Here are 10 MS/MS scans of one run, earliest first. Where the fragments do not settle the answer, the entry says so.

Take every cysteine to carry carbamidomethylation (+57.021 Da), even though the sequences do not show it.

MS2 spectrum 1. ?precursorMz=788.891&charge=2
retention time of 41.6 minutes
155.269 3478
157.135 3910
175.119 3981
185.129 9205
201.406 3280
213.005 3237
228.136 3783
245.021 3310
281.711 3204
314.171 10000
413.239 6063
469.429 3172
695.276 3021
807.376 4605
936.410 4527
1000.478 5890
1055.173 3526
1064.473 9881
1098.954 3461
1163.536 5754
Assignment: ALEVVQEEQM[Oxidation]VER via the M+1 peak
Posterior probability: 0.99
Identified fragments:
  175.119 y1
  807.376 y6
  936.410 y7
  1064.473 y8
  1163.536 y9
  185.129 b2
  314.171 b3
  413.239 b4
  157.135 a2
  228.136 internal VQ

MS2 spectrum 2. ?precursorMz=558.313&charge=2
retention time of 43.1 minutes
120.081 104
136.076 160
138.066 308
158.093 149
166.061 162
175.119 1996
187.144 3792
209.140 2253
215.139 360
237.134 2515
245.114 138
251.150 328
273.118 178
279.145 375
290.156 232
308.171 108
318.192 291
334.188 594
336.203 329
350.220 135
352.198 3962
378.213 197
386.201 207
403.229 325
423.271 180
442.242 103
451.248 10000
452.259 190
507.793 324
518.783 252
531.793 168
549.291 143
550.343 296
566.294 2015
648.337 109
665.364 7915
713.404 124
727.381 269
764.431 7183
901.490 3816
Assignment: TIHVVYLDR
Posterior probability: 0.99
Identified fragments:
  175.119 y1
  403.229 y3
  566.294 y4
  665.364 y5
  764.431 y6
  901.490 y7
  451.248 y7 2+
  507.793 y8 2+
  215.139 b2
  352.198 b3
  713.404 b6
  158.093 y1-NH3
  273.118 y2-NH3
  386.201 y3-NH3
  648.337 y5-NH3
  442.242 y7-H2O 2+
  334.188 b3-H2O
  187.144 a2
  209.140 internal HV-CO
  237.134 internal HV
  251.150 internal IH
  336.203 internal HVV
  350.220 internal IHV
  136.076 imm(Y)

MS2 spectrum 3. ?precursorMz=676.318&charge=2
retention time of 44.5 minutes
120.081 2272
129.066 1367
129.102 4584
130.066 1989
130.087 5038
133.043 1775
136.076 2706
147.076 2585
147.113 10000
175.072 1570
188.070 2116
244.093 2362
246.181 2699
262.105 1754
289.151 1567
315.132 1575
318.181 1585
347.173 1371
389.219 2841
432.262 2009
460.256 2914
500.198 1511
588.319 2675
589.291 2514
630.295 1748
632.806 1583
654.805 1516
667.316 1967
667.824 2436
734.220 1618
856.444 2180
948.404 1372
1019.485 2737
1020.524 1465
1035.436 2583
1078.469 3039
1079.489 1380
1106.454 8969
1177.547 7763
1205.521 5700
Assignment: SSSAYESLTSAVK with a sodium ion in place of a proton (+21.982 Da) (unlocalised)
Posterior probability: 0.90
Identified fragments:
  147.113 y1
  246.181 y2
  856.444 y8
  1019.485 y9
  589.291 y11 2+
  632.806 y12 2+
  175.072 b2
  262.105 b3
  948.404 b9
  1035.436 b10
  1106.454 b11
  1205.521 b12
  129.102 y1-H2O
  130.087 y1-NH3
  244.093 b3-H2O
  315.132 b4-H2O
  147.076 a2
  1078.469 a11
  667.316 precursor-H2O 2+
  136.076 imm(Y)
  667.824 precursor-H2O 2+ iso1

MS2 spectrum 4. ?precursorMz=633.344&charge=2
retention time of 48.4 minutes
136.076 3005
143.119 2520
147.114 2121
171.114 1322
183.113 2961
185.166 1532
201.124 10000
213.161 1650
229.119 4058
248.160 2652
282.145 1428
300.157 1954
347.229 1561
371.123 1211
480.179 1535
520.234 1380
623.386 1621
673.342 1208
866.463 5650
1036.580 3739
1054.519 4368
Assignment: EVAVNEYLVTK via the M+1 peak
Posterior probability: 0.99
Identified fragments:
  147.114 y1
  248.160 y2
  347.229 y3
  623.386 y5
  866.463 y7
  1036.580 y9
  229.119 b2
  300.157 b3
  282.145 b3-H2O
  201.124 a2
  143.119 internal VA-CO
  171.114 internal VA
  185.166 internal LV-CO
  213.161 internal LV
  136.076 imm(Y)

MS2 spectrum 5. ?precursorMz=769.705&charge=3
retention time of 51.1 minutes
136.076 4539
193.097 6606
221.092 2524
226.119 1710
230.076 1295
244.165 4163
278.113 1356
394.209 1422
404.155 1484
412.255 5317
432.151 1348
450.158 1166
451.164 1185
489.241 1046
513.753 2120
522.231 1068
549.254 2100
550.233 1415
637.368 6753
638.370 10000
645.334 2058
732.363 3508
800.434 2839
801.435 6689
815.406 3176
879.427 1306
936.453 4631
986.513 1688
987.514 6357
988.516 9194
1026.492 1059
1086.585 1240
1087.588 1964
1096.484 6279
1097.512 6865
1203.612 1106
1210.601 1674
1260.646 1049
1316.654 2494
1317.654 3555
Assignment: TVSHIYNPGGAICGFSGVQGER via the M+1 peak
Posterior probability: 0.90
Identified fragments:
  489.241 y4
  645.334 y6
  732.363 y7
  879.427 y8
  936.453 y9
  1096.484 y10
  815.406 b7
  1026.492 b10
  513.753 b10 2+
  136.076 imm(Y)

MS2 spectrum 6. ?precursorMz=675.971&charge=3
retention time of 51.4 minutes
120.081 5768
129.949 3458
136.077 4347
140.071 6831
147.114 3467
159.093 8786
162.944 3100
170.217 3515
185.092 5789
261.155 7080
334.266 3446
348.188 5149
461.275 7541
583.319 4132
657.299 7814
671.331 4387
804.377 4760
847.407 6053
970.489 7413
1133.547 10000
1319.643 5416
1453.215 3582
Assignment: ETTSDTAWYAIDHCNIK via the M+1 peak
Posterior probability: 0.90
Identified fragments:
  147.114 y1
  671.331 y5
  970.489 y8
  1133.547 y9
  1319.643 y10
  847.407 y14 2+
  136.077 imm(Y)
  159.093 imm(W)

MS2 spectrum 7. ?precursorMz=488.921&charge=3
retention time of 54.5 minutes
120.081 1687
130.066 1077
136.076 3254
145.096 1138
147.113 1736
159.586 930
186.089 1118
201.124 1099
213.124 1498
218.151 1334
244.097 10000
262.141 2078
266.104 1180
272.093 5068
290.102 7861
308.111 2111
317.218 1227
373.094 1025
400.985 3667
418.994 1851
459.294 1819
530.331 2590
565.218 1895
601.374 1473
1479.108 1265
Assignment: ATDNYIANAAAAVAK via the M+1 peak
Posterior probability: 0.98
Identified fragments:
  147.113 y1
  218.151 y2
  317.218 y3
  459.294 y5
  530.331 y6
  601.374 y7
  565.218 b5
  201.124 y2-NH3
  145.096 a2
  136.076 imm(Y)

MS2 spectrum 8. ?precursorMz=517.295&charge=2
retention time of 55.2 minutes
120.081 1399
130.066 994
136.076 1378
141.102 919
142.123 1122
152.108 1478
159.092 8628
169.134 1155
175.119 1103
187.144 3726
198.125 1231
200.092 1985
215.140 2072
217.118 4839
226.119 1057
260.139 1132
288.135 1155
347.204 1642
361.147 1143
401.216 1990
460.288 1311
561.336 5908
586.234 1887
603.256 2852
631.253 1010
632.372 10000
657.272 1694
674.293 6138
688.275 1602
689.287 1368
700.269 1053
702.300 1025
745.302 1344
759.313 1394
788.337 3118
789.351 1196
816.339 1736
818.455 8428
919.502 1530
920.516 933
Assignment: LTWATITAR via the M+1 peak
Posterior probability: 0.99
Identified fragments:
  175.119 y1
  347.204 y3
  460.288 y4
  561.336 y5
  632.372 y6
  818.455 y7
  919.502 y8
  215.140 b2
  401.216 b3
  187.144 a2
  260.139 internal TW-CO
  288.135 internal TW
  159.092 imm(W)

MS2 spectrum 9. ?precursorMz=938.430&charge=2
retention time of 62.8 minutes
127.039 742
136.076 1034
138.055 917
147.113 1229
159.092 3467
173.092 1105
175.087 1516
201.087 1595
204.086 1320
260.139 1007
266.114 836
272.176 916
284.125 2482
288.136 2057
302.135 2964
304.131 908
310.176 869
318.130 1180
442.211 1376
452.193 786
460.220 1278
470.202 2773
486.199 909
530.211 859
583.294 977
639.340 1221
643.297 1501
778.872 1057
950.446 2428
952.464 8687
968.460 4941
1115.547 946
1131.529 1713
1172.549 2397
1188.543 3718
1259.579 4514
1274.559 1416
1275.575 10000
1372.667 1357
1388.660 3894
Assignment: EATWLSGYP[Oxidation]TDSELYK
Posterior probability: 0.70
Identified fragments:
  147.113 y1
  310.176 y2
  639.340 y5
  968.460 y8
  1131.529 y9
  1188.543 y10
  1275.575 y11
  1388.660 y12
  201.087 b2
  302.135 b3
  950.446 y8-H2O
  778.872 y13-H2O 2+
  284.125 b3-H2O
  470.202 b4-H2O
  583.294 b5-H2O
  173.092 a2
  260.139 internal TW-CO
  288.136 internal TW
  136.076 imm(Y)
  159.092 imm(W)

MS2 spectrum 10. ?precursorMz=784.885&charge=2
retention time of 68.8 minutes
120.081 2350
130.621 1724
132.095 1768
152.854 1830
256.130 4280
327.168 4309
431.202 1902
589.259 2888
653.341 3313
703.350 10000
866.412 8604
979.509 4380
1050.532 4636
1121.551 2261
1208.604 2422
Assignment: FDPSAAIYPWTSGR via the M+1 peak
Posterior probability: 0.99
Identified fragments:
  703.350 y6
  866.412 y7
  1050.532 y9
  1208.604 y11
  589.259 b6
  256.130 internal PSA
  327.168 internal PSAA
  120.081 imm(F)

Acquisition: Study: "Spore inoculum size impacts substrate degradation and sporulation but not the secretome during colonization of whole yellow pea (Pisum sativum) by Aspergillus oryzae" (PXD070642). Organisms in this study: Lathyrus oleraceus and Aspergillus oryzae RIB40. Conditions of this sample: material: aqueous extract of colonized pea; time: 7 days; medium: whole yellow pea (solid-state fermentation). The protease used was trypsin. Recorded on Orbitrap Exploris 480.